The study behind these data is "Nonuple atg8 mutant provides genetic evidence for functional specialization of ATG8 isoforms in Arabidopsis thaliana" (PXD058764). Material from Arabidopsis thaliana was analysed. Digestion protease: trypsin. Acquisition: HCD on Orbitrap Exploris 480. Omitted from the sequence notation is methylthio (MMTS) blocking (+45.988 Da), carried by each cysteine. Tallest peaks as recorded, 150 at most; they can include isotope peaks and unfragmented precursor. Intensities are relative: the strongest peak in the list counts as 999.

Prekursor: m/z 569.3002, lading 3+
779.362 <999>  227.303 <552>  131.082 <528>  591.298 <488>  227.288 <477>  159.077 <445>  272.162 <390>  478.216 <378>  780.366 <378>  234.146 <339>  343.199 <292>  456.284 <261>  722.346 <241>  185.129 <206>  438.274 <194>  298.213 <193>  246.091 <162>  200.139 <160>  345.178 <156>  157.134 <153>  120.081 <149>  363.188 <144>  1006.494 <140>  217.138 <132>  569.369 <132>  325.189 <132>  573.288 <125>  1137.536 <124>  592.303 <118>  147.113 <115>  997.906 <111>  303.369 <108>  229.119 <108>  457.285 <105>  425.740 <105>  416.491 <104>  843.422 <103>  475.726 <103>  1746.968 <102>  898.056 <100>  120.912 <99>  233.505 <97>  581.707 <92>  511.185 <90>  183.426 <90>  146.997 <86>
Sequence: SALAILMNLGMIDESK
Confidence: very strong, 99%
Next best: none close
Explained intensity: 70%
Backbone bonds with an ion: 13 of 15
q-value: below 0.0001
Ions assigned: a2 131.082, y1 147.113, int. AL-CO 157.134, b2 159.077, int. AL 185.129, int. ID 229.119, y2 234.146, int. MN 246.091, b3 272.162, int. LAI 298.213, b4-H2O 325.189, b4 343.199, y3-H2O 345.178, y3 363.188, b5-H2O 438.274, b5 456.284, b5 13C 457.285, y4 478.216, y5-H2O 573.288, y5 591.298, y5 13C 592.303, y6 722.346, y7 779.362, y7 13C 780.366, y9 1006.494, y10 1137.536